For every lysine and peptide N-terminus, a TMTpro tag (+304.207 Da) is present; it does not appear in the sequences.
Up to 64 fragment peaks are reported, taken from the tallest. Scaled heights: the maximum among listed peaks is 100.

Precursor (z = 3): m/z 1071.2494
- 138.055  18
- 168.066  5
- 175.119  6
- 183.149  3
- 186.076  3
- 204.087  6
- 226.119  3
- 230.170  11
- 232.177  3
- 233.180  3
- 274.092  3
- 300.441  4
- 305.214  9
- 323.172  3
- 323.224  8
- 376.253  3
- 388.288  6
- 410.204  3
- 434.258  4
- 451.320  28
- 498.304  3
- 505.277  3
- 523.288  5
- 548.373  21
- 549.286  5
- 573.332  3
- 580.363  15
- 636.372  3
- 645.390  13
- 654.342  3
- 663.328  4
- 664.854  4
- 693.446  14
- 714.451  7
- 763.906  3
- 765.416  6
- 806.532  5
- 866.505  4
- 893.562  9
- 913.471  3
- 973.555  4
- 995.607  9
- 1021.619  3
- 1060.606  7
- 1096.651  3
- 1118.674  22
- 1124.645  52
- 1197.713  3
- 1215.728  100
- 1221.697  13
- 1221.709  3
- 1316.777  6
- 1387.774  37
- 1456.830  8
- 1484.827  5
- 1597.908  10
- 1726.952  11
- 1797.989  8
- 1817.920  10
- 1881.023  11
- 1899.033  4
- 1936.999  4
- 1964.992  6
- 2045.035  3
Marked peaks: y_1 = 451.32, y_2 = 580.36, y_3 = 693.45, y_4 = 806.53, y_5 = 893.56, y_6 = 1021.62, y_7 = 1118.67, y_8 = 1215.73, y_9 = 1316.78, b_1 = 434.26, b_3 = 995.61, b_3²⁺ = 498.30, b_4 = 1124.65, b_5 = 1221.70, y_8-H2O = 1197.71, b_7-H3PO4 = 1387.77, b_8-H3PO4 = 1484.83, b_9-H3PO4 = 1597.91, b_10-H3PO4 = 1726.95, b_11-H3PO4 = 1797.99, b_12-H3PO4 = 1899.03, a_4 = 1096.65, int PQ = 226.12, int PPQ = 323.17, int PPQS = 410.20, int PPQSL = 523.29, int PPQSLL = 636.37, whole tag = 305.21
Peptide: EKEEPPS[+79.9663]PIEATPPQSLLEK (confidence 99%)
Formula: C122[13C]21H235N26[15N]6O47P | Intensity explained: 65% | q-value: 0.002 | From protein: Lysine-specific demethylase PHF2 (PHF2, O75151) | Protein positions: 468-487 | Organism: Homo sapiens | Neutral mass: 3210.726 Da

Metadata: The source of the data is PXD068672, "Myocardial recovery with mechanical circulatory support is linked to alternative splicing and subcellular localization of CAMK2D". Sample organism: Homo sapiens. Recorded for this sample: material: left ventricular myocardium. Proteolysis: trypsin. MS instrument: Q Exactive HF-X. Note that fragments of known charge are reported as if singly charged.